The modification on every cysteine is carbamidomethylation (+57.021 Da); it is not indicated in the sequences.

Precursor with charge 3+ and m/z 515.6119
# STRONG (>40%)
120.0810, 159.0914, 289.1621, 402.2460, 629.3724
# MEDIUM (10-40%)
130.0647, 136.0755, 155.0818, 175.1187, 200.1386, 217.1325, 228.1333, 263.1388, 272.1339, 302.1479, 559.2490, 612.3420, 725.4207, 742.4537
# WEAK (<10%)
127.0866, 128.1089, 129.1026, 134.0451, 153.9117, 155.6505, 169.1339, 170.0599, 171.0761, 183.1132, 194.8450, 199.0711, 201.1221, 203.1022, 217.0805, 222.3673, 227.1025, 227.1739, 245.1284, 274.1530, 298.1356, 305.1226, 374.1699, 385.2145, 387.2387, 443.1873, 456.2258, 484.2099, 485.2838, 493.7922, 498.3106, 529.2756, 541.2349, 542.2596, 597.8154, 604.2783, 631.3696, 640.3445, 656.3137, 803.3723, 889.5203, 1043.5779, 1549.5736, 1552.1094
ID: ESVWGPFLNLLNR
Estimated confidence: 0.99
Could also be: nothing close
Modifications: none | Molecular formula: C72H109N19O19 | Monoisotopic mass: 1543.8147 Da | Precursor error: -0.5 ppm | Share of listed intensity explained: 72% | Protein match: ATPase V1 complex subunit H C-terminal domain-containing protein (PSYICH_LOCUS10619, A0A9P0D3Q9) | Measured neutral mass: 1543.814 Da | Order taken from the database: E1-S2, V3-G5, N9-L10
Peak labels: y_5 629.3724; y_3 402.2460; immonium W 159.0914; immonium F 120.0810; y_2 289.1621; y_6 742.4537; y_1 175.1187; y_5-NH3 612.3420; int(GP) 155.0818; int(GPF) 302.1479; int(PF-CO) 217.1325; b_5 559.2490; int(LN) 228.1333; int(LN-CO) 200.1386; y_2-NH3 272.1339; y_6-NH3 725.4207; int(GP-CO) 127.0866; int(PF) 245.1284; y_8++ 493.7922; b_2 217.0805; b_2-H2O 199.0711; b_5-H2O 541.2349; b_3-H2O 298.1356; y_7 889.5203; int(LL) 227.1739; y_8-NH3++ 485.2838; y_3-NH3 385.2145; b_7 803.3723

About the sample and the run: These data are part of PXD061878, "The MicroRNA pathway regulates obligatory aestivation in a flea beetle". Taxonomy: Psylliodes chrysocephalus. Conditions of this sample: material: whole body, adult females (pool of 4). The sample was digested using trypsin. The mass spectrometer used was Q Exactive, with HCD as the fragmentation method.